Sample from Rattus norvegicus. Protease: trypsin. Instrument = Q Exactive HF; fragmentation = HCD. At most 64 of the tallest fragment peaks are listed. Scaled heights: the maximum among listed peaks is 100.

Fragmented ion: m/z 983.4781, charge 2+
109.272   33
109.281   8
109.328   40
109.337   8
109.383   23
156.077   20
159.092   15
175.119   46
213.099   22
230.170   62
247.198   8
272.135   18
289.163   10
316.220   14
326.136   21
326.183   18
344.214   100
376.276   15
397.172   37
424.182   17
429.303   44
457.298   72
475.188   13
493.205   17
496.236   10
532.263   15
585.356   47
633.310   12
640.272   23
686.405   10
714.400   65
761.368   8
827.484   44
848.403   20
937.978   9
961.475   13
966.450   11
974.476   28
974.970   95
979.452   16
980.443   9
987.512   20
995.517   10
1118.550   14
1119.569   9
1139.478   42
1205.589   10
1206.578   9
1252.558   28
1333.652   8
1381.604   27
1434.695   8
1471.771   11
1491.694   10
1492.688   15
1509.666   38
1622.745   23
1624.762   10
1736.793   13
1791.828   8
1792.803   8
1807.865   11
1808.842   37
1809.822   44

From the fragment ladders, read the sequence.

The precursor is at m/z 983.4781, its charge is 2+, and its neutral mass is 1964.942 Da.

Stepping through the y ions from the C-terminus, beginning from water plus a proton (19.018):
y1 175.119: +156.101 = R
y2 289.163: +114.044 = N
y4 532.263: +243.100 = a gap consistent with D + Q, or E + N, or G + W
y5 633.310: +101.047 = T
y6 761.368: +128.058 = Q
y7 848.403: +87.035 = S
y8 979.452: +131.049 = M
y9 1139.478: +160.026 = C(+57.02)
y10 1252.558: +113.080 = L/I
y11 1381.604: +129.046 = E
y12 1509.666: +128.062 = Q
y13 1622.745: +113.079 = L/I
Interval from the last y ion to the full peptide (MH+): 343.20 = N with the terminal +229.16

b ions read from the N-terminal end; the starting point is a proton (1.007):
b1 344.214: +343.207 = N with the terminal +229.16
b2 457.298: +113.084 = L/I
b3 585.356: +128.058 = Q
b4 714.400: +129.044 = E
b5 827.484: +113.084 = L/I
b6 987.512: +160.028 = C(+57.02)
b7 1118.550: +131.038 = M
b8 1205.589: +87.039 = S
b9 1333.652: +128.063 = Q
b10 1434.695: +101.043 = T
b ion 1791.828: +357.133 = residues not identified by this step
(MH+ - H2O) less the final b ion: 156.11 = R

Together the steps give (+229.16)-NLQELC(+57.02)MSQT[243.100 Da]NR, with each open stretch written as its mass. Leu and Ile weigh the same, so both are written L.

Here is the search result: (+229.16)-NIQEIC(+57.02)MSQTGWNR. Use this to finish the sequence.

243.100 Da is GW, whose residues add up to 243.101.
Total: 1964.940 Da calculated, 1964.942 Da from the precursor.

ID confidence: near certain, 99%
Peak annotations: 159.09 imm W, 175.12 y1, 230.17 whole tag, 272.14 y2-NH3, 289.16 y2, 316.22 a1, 344.21 b1, 429.30 a2, 457.30 b2, 532.26 y4, 585.36 b3, 633.31 y5, 686.41 a4, 714.40 b4, 761.37 y6, 827.48 b5, 848.40 y7, 974.48 p-H2O 2+, 974.97 p-NH3 2+, 979.45 y8, 987.51 b6, 1118.55 b7, 1139.48 y9, 1205.59 b8, 1252.56 y10, 1333.65 b9, 1381.60 y11, 1434.70 b10, 1509.67 y12, 1622.75 y13, 1791.83 b13